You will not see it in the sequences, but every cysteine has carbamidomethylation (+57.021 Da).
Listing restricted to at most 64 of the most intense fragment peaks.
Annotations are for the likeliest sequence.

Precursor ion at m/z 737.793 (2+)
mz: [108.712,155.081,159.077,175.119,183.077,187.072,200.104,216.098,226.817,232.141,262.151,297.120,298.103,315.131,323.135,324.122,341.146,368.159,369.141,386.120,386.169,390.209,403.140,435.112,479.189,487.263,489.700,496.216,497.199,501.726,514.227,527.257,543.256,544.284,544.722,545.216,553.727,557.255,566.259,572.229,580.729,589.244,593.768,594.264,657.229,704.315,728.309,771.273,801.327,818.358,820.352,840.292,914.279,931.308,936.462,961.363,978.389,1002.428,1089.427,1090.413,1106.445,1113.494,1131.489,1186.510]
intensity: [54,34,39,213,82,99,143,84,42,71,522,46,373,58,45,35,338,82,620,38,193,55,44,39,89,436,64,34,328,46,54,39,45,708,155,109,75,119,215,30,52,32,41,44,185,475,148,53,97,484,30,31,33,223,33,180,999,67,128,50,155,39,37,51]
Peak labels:
* 978.389 = y8
* 544.284 = y5
* 369.141 = b4
* 262.151 = y2
* 818.358 = y7
* 704.315 = y6
* 487.263 = y4
* 298.103 = b3
* 341.146 = a4
* 497.199 = b5
* 931.308 = b8
* 175.119 = y1
* 386.169 = internal ADAQ
* 657.229 = b6
* 961.363 = y8-NH3
* 544.722 = y9-H2O^2
* 1106.445 = y9
* 200.104 = internal AQ
* 1089.427 = y9-NH3
* 545.216 = y9-NH3^2
* 187.072 = internal AD
* 801.327 = y7-NH3
* 479.189 = b5-H2O
* 216.098 = internal QS
* 183.077 = b2
* 553.727 = y9^2
* 489.700 = y8^2
* 315.131 = internal DAQ
* 390.209 = y3
* 771.273 = b7
* 580.729 = y10-NH3^2
* 403.140 = internal QCN
* 159.077 = internal AD-CO
* 435.112 = internal CNC
* 527.257 = y5-NH3
* 155.081 = a2
* 914.279 = b8-NH3
* 589.244 = y10^2
Proposed peptide: (pyro)-QADAQCNCGPQSR
Posterior probability: 0.99
PTMs: cyclisation to pyroglutamate on the N-terminus
Elemental formula: C55H87N21O23S2
Matched intensity: 84%
Backbone bonds with an ion: 11 of 12
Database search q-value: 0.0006
Residues whose order the peaks leave open: Q1-A2

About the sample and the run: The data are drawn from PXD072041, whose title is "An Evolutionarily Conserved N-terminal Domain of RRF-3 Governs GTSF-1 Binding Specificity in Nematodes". Organisms in this study: Caenorhabditis briggsae and Pristionchus pacificus. The sample: material: whole animals (gravid adults); genotype: wild type; treatment: IgG control (rabbit IgG); time: adult; extract: immunoprecipitation. The enzyme used for digestion was trypsin. MS/MS on Q Exactive Plus, fragmentation by HCD.